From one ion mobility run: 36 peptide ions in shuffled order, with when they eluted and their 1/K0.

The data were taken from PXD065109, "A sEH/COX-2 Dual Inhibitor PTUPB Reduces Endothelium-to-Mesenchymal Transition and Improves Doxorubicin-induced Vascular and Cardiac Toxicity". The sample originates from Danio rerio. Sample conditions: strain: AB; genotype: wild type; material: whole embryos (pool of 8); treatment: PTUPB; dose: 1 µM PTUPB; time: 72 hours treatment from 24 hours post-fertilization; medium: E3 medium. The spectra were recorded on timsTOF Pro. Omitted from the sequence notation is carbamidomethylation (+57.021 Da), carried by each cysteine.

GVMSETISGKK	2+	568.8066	23.3	0.865
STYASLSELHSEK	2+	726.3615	29.2	1.009
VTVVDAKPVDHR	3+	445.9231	22.8	0.731
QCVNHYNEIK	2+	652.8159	21.0	0.917
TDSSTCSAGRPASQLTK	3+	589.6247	21.3	0.796
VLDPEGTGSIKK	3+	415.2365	24.2	0.742
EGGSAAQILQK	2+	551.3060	26.9	0.837
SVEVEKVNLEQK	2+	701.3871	28.0	0.975
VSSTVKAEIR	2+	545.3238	22.1	0.884
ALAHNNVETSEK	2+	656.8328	18.4	0.918
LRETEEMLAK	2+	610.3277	25.4	0.910
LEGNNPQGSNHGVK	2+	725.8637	17.7	0.934
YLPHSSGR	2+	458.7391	17.8	0.787
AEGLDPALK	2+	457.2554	27.9	0.767
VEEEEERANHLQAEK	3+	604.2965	20.3	0.800
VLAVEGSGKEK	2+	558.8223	20.6	0.897
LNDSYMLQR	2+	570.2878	31.1	0.873
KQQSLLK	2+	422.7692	19.2	0.742
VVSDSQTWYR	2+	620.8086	29.6	0.885
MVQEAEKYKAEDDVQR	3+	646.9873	23.2	0.882
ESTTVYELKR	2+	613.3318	25.4	0.918
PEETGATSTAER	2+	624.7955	17.6	0.870
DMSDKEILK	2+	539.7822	26.4	0.849
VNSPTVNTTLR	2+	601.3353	27.9	0.871
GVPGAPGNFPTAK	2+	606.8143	49.6	0.865
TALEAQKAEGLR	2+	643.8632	24.5	0.944
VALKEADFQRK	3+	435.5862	24.8	0.731
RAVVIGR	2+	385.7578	63.1	0.733
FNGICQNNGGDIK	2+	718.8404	27.2	0.944
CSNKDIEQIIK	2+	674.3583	30.3	0.969
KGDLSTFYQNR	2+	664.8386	28.9	0.933
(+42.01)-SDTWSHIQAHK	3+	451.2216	28.4	0.710
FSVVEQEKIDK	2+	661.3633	62.5	0.940
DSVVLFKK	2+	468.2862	30.1	0.795
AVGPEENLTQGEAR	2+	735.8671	40.9	0.938
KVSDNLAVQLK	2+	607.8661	30.9	0.904